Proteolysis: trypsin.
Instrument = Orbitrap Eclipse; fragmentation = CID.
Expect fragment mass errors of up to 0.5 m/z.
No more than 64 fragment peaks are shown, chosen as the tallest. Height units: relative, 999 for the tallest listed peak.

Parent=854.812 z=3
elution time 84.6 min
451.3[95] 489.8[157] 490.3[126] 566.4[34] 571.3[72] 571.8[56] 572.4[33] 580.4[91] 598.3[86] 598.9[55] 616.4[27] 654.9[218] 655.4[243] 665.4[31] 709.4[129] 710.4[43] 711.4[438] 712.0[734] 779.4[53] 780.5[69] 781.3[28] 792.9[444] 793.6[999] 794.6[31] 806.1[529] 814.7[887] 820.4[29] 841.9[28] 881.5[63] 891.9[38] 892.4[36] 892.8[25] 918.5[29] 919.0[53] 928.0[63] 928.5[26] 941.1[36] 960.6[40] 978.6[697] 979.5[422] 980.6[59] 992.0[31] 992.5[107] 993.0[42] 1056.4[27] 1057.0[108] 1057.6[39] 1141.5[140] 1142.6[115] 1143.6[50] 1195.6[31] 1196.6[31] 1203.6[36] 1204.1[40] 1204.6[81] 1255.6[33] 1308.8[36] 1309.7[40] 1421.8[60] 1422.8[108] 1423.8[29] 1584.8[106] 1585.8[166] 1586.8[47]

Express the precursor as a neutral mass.
2561.414 Da, where the mass equals 3 times (m/z − 1.00728).

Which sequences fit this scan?
[TMTpro]-ERSYELILLYPTAEEK[TMTpro]
Estimated probability: 99%

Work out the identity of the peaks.
978.6: y6 | 792.9: b10++ | 711.4: b9++ | 979.5: y6 isotope | 654.9: b8++ | 489.8: y6++ | 1141.5: y7 | 709.4: y3 | 1142.6: y7 isotope | 1057.0: b15++ | 992.5: b14++ | 1584.8: b10 | 451.3: y1 | 580.4: y2 | 598.3: b7++ | 571.3: y7++ | 780.5: y4 | 881.5: y5 | 1421.8: b9 | 710.4: y3 isotope | 960.6: y6-H2O | 891.9: b12++ | 1308.8: b8 | 1195.6: b7 | 781.3: y4 isotope